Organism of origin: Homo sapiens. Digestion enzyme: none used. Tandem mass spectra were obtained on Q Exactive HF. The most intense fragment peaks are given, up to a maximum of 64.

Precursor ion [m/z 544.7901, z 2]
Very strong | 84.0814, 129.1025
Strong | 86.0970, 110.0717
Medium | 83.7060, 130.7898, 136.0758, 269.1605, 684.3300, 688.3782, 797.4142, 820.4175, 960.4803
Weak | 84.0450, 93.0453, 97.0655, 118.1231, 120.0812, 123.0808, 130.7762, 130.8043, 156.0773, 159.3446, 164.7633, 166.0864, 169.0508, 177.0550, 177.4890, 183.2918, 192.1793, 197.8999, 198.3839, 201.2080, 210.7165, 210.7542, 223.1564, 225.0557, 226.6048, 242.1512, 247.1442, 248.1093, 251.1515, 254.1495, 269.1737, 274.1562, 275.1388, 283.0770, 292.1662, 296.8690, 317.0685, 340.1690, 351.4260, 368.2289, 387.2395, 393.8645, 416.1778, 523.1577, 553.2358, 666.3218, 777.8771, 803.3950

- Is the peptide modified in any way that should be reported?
  None to report.

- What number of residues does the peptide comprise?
  9 residues long.

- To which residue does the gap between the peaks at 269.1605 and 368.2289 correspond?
  The separation is 99.0684, consistent with valine (V) at residue mass 99.0684.

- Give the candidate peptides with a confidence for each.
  {"KYLSDNVHL": 0.99}

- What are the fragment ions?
  269.1605 = y2 | 368.2289 = y3 | 684.3300 = y6 | 797.4142 = y7 | 960.4803 = y8 | 292.1662 = b2 | 820.4175 = b7 | 251.1515 = y2-H2O | 666.3218 = y6-H2O | 274.1562 = b2-H2O | 275.1388 = b2-NH3 | 387.2395 = b3-H2O | 803.3950 = b7-NH3 | 416.1778 = internal SDNV | 84.0814 = Imm-K-NH3 | 86.0970 = Imm-L/I | 110.0717 = Imm-H | 136.0758 = Imm-Y

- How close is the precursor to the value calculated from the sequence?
  Error in ppm: -0.5 (calculated m/z 544.7904).

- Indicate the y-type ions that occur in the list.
  y2, y3, y6, y7 and y8.